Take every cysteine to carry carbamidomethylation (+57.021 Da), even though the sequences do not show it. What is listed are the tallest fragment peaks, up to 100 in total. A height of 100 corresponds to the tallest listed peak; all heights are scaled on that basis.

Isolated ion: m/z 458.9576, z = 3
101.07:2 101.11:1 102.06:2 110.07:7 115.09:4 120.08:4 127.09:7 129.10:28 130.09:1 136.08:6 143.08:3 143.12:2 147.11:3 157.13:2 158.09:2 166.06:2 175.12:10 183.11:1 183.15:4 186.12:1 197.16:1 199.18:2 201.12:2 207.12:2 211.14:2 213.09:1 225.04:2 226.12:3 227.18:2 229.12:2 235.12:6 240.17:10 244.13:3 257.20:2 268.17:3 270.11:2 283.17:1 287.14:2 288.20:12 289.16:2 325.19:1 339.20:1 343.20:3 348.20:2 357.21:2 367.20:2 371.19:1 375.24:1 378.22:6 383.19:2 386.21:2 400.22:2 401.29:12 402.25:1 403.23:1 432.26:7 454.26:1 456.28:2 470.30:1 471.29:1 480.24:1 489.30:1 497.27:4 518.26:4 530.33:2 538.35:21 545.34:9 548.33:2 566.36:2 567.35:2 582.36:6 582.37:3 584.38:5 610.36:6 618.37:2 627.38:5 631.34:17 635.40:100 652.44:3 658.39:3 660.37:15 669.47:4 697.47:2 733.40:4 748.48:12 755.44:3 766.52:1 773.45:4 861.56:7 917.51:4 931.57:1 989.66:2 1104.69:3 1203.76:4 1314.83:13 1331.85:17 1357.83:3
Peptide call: KVDK[Carbamyl]IIPHLLR 80% or K[Carbamyl]VDKIIPHLLR 10%
The fragments leave the site open.
Measured neutral mass: 1373.851 Da
Peak annotations under the best match:
mz,ion
175.12,y1
288.20,y2
401.29,y3
538.35,y4
635.40,y5
748.48,y6
861.56,y7
343.20,b3
627.38,b5
158.09,y1-17
618.37,y5-17
211.14,b2-17
325.19,b3-18
497.27,b4-17
610.36,b5-17
101.11,a1
199.18,internal-II-28
207.12,internal-PH-28
227.18,internal-II
235.12,internal-PH
287.14,internal-DK[Carbamyl]
348.20,internal-IPH
386.21,internal-VDK[Carbamyl]
400.22,internal-DK[Carbamyl]I
110.07,immonium H

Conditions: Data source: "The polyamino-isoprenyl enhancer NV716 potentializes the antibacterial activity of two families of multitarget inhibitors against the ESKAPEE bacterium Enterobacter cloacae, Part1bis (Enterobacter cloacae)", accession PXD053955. This sample is of Enterobacter cloacae origin. Conditions of this sample: strain: ATCC 23355; material: cell lysate; extract: streptavidin enrichment of click-labelled proteins. The digestion used trypsin. The instrument was Q Exactive Plus. Peaks come from MaxQuant's processed lists, in which most multiply charged fragments are given as 1+.